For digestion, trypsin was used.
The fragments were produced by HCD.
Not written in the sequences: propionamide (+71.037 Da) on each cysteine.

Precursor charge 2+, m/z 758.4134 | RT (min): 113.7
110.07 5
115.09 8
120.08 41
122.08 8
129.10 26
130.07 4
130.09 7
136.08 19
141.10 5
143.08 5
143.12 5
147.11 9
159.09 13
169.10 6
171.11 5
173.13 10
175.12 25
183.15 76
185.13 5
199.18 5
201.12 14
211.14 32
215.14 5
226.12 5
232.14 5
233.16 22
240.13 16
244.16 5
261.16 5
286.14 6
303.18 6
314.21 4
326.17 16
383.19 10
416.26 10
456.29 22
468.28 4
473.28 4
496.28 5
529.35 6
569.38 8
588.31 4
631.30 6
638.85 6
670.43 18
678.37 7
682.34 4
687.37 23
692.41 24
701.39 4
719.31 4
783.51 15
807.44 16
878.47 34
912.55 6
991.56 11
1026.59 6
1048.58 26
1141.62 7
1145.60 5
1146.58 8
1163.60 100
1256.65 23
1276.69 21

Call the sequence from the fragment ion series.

The uncharged mass of the precursor at m/z 758.4134 (2+) is 1514.812 Da.

y series, C-terminal end first, starting from the mass of water plus a proton (19.018):
y1 175.12: +156.10 = R
y2 303.18: +128.06 = Q
y3 416.26: +113.08 = L/I
y5 692.41: +276.15 = possibly L/I + Y
y6 807.44: +115.03 = D
y7 878.47: +71.03 = A
y8 991.56: +113.09 = L/I
y9 1048.58: +57.02 = G
y10 1163.60: +115.02 = perhaps D
y11 1276.69: +113.09 = L/I
From the final y ion to the whole peptide (MH+): 239.13 = a gap (residues unknown)

b ladder as read from the N-terminus, with a proton (1.007) as the base:
b2 143.08: +142.07 = perhaps A + A
b3 240.13: +97.05 = P

These steps get as far as [142.07 Da]PL[115.02 Da]GLAD[276.15 Da]LQR, leaving the gaps open. Read L as L or I.

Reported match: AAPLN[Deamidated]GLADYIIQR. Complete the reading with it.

142.07: AA, 142.074 by calculation
115.02: N[Deamidated], 115.027 by calculation
276.15: YI, 276.147 by calculation
The peptide's calculated mass is 1514.809 Da.

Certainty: high
Assignments: 115.09 is a(2), 136.08 is imm(Y), 141.10 is int(AP-CO), 143.08 is b(2), 143.12 is int(GL-CO), 169.10 is int(AP), 171.11 is int(GL), 175.12 is y(1), 183.15 is int(PL-CO), 185.13 is int(LA), 211.14 is int(PL), 240.13 is b(3), 286.14 is int(LN[Deamidated]G), 303.18 is y(2), 326.17 is int(PLN[Deamidated]), 383.19 is int(PLN[Deamidated]G), 416.26 is y(3), 496.28 is int(PLN[Deamidated]GL), 638.85 is y(11)(2+), 678.37 is y(12)-H2O(2+), 687.37 is y(12)(2+), 692.41 is y(5), 807.44 is y(6), 878.47 is y(7), 991.56 is y(8), 1048.58 is y(9), 1145.60 is y(10)-H2O, 1146.58 is y(10)-NH3, 1163.60 is y(10), 1276.69 is y(11)